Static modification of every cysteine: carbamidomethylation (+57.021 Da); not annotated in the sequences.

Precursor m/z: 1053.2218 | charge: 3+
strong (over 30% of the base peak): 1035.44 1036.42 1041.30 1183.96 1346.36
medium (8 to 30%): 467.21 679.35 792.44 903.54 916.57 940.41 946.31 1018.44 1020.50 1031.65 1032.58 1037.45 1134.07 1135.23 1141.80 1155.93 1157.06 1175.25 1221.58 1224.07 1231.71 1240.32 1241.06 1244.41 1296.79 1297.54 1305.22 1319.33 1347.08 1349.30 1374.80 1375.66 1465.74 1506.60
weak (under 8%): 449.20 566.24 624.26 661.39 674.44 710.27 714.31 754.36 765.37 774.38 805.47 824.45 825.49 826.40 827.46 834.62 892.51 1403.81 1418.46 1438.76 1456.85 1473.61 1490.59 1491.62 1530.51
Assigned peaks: 449.20 [y5-H2O]; 467.21 [y5]; 566.24 [y6]; 661.39 [y7-H2O]; 679.35 [y7]; 774.38 [y8-H2O]; 792.44 [y8]; 1018.44 [b10]; 1134.07 [b21²⁺]; 1183.96 [b22²⁺]; 1240.32 [b23²⁺]; 1296.79 [b24²⁺]; 1346.36 [b25²⁺]; 1374.80 [b26²⁺]; 1438.76 [b28²⁺]
Suggested sequence: VPGPVQQALQSAEM[Oxidation]SLDEIEQVILVGGATR[Label:13C(6)] [possible]
Observed mass: 3156.644 Da

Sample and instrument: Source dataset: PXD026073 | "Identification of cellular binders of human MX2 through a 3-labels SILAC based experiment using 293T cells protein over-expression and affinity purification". The sample was sourced from Homo sapiens. Sample details: strain: 293T; material: cell lysate; extract: streptavidin affinity purification. The protease used was trypsin. Spectrometer: LTQ Orbitrap Velos. MS2 resolution: low (0.5 m/z tolerance).